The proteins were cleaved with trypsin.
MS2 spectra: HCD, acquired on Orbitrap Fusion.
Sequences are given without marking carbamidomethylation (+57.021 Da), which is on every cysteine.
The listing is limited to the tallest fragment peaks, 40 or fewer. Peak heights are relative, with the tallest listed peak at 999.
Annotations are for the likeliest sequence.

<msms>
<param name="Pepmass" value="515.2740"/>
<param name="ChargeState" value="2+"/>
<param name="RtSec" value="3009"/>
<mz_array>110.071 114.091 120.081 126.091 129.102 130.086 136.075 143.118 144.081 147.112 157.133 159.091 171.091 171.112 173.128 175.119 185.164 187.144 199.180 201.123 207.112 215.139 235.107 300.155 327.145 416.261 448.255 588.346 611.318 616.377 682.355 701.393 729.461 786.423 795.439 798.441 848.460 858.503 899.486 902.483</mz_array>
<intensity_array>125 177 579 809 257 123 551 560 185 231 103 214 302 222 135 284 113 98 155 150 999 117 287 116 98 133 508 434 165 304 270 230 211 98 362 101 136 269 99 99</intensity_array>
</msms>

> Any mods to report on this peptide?
Nope.

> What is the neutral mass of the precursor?
1028.533 Da, the result of (m/z minus 1.00728) times 2.

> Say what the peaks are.
147.112: y1, 448.255: y4, 611.318: y5, 682.355: y6, 795.439: y7, 235.107: b2, 129.102: y1-H2O, 130.086: y1-NH3, 207.112: a2, 120.081: imm F, 136.075: imm Y

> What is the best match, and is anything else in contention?
SFLAYPGFK [near certain]

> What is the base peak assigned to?
mz=207.112; ion=a2; description=the first 2 residues (SF), charge 1+, minus CO